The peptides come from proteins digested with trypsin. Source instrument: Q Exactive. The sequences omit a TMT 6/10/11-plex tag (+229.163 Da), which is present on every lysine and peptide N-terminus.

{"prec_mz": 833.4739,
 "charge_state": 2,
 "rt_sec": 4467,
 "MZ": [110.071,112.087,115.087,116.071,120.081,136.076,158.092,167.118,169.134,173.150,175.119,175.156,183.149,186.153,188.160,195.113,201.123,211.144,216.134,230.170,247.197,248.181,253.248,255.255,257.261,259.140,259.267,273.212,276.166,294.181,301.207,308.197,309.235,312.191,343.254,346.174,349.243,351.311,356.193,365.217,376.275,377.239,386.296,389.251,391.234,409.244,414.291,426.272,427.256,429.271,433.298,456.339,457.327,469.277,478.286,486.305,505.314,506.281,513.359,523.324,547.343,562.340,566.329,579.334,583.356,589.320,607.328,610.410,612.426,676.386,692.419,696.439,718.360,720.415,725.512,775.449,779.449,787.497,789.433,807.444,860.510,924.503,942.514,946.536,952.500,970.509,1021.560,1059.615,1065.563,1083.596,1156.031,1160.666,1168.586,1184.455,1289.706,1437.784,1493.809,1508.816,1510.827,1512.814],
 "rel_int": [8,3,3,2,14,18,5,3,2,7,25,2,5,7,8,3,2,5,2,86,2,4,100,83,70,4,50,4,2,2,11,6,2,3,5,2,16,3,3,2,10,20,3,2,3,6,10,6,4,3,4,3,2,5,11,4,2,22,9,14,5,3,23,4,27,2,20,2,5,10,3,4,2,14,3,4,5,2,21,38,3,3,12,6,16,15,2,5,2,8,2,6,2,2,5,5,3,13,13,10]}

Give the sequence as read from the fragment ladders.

At charge 2+, a precursor m/z of 833.4739 gives a neutral mass of 1664.933 Da.

y ladder, starting at 19.018 for water plus a proton, read from the C-terminus:
y1 175.119: +156.101 = R
y2 276.166: +101.047 = T
y3 389.251: +113.085 = L/I
y4 486.305: +97.054 = P
y5 583.356: +97.051 = P
y6 696.439: +113.083 = L/I
y8 946.536: +250.097 = a gap consistent with C + F, or S + Y
y9 1059.615: +113.079 = L/I
y10 1160.666: +101.051 = T
y11 1289.706: +129.040 = E
From the last y ion up to MH+: 376.23 = F with the terminal +229.16

Start at 1.007 (a proton) and follow the b series from the N-terminus:
b1 377.239: +376.232 = F with the terminal +229.16
b2 506.281: +129.042 = E
b3 607.328: +101.047 = T
b4 720.415: +113.087 = L/I
b5 807.444: +87.029 = S
b6 970.509: +163.065 = Y
b7 1083.596: +113.087 = L/I

The peptide FETLSYLPPLTR is the match, with a theoretical mass of 1664.934 Da. Note that the steps do not separate L from I.

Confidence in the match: firm, 99%
Peak annotations: 112.09 is immonium R-NH3, 120.08 is immonium F, 136.08 is immonium Y, 158.09 is y1-NH3, 175.12 is y1, 230.17 is tag ion, 259.14 is y2-NH3, 276.17 is y2, 294.18 is PLT-H2O internal, 308.20 is LPP internal, 312.19 is PLT internal, 349.24 is a1, 377.24 is b1, 389.25 is y3, 409.24 is PPLT internal, 469.28 is y4-NH3, 478.29 is a2, 486.31 is y4, 506.28 is b2, 566.33 is y5-NH3, 579.33 is a3, 583.36 is y5, 589.32 is b3-H2O, 607.33 is b3, 692.42 is a4, 696.44 is y6, 720.42 is b4, 779.45 is a5, 789.43 is b5-H2O, 807.44 is b5, 942.51 is a6, 946.54 is y8, 952.50 is b6-H2O, 970.51 is b6, 1059.62 is y9, 1083.60 is b7, 1160.67 is y10, 1289.71 is y11